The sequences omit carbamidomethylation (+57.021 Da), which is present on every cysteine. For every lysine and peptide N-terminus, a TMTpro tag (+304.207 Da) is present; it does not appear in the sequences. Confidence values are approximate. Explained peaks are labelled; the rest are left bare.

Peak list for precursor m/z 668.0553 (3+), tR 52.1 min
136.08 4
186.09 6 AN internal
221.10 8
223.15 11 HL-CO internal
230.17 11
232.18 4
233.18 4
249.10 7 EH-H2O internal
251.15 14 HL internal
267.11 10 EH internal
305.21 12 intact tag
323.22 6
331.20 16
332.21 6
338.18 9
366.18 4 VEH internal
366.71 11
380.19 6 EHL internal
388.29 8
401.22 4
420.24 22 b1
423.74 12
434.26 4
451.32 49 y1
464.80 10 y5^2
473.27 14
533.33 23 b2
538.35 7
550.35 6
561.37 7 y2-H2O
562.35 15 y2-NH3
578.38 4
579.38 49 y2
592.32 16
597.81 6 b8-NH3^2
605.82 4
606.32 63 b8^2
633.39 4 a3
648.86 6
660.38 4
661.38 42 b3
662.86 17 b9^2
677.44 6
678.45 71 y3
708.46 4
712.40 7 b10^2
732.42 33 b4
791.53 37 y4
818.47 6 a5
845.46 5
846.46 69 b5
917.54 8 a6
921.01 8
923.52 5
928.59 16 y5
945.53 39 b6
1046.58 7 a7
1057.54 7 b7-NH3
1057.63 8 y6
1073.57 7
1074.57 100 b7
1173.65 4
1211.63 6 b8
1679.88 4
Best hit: DLQANVEHLVQK, probability 99%
Formula: C76[13C]14H150N20[15N]4O26 | Monoisotopic mass: 2001.1504 Da | Precursor error: -3.2 ppm | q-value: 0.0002 | Protein's organism: Homo sapiens | Neutral mass: 2001.144 Da

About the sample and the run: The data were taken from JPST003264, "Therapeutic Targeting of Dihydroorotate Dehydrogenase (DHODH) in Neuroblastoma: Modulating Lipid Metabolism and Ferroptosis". Sample: Homo sapiens. Recorded for this sample: strain: SK-N-BE(2)C; material: cells; medium: DMEM with 10% fetal bovine serum; mixed conditions: Regorafenib vs DMSO vehicle, DHODH shRNA knockdown vs LacZ control; fraction: fraction 7. The proteins underwent trypsin digestion. Instrument: Orbitrap Fusion Lumos; fragmentation: HCD.